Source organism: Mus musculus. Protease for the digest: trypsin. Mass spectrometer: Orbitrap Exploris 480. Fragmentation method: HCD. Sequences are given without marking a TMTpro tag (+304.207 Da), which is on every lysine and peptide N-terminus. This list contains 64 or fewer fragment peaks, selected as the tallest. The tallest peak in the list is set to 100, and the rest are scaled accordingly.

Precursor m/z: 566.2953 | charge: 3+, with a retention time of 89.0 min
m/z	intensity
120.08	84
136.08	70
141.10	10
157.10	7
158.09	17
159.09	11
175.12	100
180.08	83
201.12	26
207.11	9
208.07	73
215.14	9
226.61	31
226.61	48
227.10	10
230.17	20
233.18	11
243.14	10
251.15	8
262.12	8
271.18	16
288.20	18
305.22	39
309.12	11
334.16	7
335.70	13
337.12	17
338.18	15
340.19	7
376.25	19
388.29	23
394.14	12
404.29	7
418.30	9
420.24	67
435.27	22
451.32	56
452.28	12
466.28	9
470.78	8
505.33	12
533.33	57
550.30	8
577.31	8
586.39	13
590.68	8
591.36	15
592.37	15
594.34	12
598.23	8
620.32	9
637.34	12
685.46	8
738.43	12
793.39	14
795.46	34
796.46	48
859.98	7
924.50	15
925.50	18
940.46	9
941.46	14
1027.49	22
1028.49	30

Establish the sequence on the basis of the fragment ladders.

The precursor ion (m/z 566.2953, charge 3+) has a neutral mass of 1695.864 Da.

The y ladder begins at 19.018 (water plus a proton) and is read from the C-terminus:
y1 175.12: +156.10 = R
y2 288.20: +113.08 = L/I
y3 435.27: +147.07 = F
y4 550.30: +115.03 = D
y6 793.39: +243.09 = a gap consistent with D + Q, or E + N, or G + W
y7 940.46: +147.07 = F
y8 1027.49: +87.03 = S
Subtracting the last y ion from MH+: 669.38 = residues left unassigned

b ions: N-terminus first, starting mass one proton (1.007):
b1 420.24: +419.23 = D with the terminal +304.21
b2 533.33: +113.09 = L/I

From b 533.33, y 1027.49 and the neutral mass: 137.06 = H

That gives DLHSF(243.09 Da)DFLR; these steps do not settle the rest. Any L could be I.

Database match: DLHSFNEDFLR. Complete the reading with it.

NE accounts for the 243.09 gap (calc. 243.086).
Its calculated mass is 1695.854 Da, and the precursor gives 1695.864.

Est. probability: 99%
Explained peaks: 120.08 immonium F, 158.09 y1-17, 175.12 y1, 271.18 y2-17, 288.20 y2, 305.22 cleaved tag, 335.70 b3(2+), 338.18 int(LHS), 420.24 b1, 435.27 y3, 505.33 a2, 533.33 b2, 550.30 y4, 793.39 y6, 940.46 y7, 1027.49 y8